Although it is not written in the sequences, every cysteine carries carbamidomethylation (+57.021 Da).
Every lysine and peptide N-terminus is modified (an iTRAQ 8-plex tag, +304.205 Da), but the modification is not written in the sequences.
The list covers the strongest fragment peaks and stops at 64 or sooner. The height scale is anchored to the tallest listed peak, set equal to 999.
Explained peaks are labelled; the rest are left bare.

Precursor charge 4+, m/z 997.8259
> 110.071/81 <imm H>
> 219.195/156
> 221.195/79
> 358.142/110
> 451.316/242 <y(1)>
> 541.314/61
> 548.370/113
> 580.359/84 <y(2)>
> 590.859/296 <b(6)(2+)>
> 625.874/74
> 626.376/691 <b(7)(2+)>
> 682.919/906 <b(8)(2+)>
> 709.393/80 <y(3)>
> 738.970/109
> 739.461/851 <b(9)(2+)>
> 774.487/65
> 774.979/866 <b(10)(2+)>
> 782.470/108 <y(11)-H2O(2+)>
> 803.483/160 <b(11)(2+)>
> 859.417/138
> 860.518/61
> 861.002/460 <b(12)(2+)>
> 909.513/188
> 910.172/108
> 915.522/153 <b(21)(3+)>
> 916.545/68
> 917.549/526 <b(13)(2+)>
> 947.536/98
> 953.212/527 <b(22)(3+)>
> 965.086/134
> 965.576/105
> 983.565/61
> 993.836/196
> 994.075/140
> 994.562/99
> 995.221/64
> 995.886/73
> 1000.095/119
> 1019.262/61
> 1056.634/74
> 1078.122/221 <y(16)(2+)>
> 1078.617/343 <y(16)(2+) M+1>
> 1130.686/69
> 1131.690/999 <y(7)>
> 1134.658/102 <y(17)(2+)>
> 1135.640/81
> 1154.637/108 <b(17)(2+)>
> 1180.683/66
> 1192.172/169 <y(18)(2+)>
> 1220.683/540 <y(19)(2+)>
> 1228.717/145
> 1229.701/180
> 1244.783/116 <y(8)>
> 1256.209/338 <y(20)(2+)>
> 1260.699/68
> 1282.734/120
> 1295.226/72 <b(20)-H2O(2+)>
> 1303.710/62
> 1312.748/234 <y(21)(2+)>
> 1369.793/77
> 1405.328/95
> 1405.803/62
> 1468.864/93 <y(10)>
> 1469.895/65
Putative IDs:
1. KGETGVAILAGDIYPVDVISHLPVLLEEK (0.99)
PTMs: only the fixed ones
Chemical formula: C162[13C]21H303N42[15N]3O52
Precursor error: -8.0 ppm
Protein match: H/ACA ribonucleoprotein complex subunit 2 (PTTT1_LOCUS7665, A0A8J9X1T8)
Protein's organism: Phaeodactylum tricornutum
Order taken from the database: K1-V6, Y14-D17, V18-I19, S20-H21, P23-L26

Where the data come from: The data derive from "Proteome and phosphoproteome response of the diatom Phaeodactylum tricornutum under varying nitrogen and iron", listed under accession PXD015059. In terms of species, the sample is from Phaeodactylum tricornutum. Sample details: material: cells. The sample was digested using trypsin. The mass spectrometer used for acquisition was LTQ Orbitrap Velos.